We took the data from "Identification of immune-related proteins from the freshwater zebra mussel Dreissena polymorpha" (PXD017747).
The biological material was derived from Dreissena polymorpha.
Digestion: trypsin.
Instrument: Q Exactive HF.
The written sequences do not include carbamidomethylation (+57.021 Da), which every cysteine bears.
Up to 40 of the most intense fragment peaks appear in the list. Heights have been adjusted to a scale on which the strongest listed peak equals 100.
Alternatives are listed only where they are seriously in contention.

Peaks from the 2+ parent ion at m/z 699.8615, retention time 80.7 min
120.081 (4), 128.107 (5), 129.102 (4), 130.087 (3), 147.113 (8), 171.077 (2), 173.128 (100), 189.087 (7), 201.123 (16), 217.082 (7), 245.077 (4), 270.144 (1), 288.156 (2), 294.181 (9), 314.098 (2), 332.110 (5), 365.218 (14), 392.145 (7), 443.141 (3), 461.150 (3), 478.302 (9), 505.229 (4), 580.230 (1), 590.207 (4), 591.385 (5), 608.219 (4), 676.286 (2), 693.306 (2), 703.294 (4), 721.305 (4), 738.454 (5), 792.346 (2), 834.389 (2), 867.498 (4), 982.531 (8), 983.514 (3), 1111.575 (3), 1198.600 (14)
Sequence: SISEDEFLIAFK (very strong)
Modifications: none
Molecular formula: C65H99N13O21
Calculated mass: 1397.7078 Da
Intensity explained: 87%
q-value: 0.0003
Residues the ladder does not order: S1-I2
Interpreted peaks: a(2) 173.13 | b(2) 201.12 | y(10) 1198.60 | y(3) 365.22 | y(4) 478.30 | y(2) 294.18 | y(1) 147.11 | y(8) 982.53 | SE-CO internal 189.09 | DEF internal 392.15 | SE internal 217.08 | y(5) 591.39 | y(6) 738.45 | SED internal 332.11 | DEFL internal 505.23 | y(1)-H2O 129.10 | F immonium 120.08 | y(7) 867.50 | ED internal 245.08 | SEDE internal 461.15 | y(1)-NH3 130.09 | y(9) 1111.58 | b(3) 288.16 | SED-H2O internal 314.10 | b(3)-H2O 270.14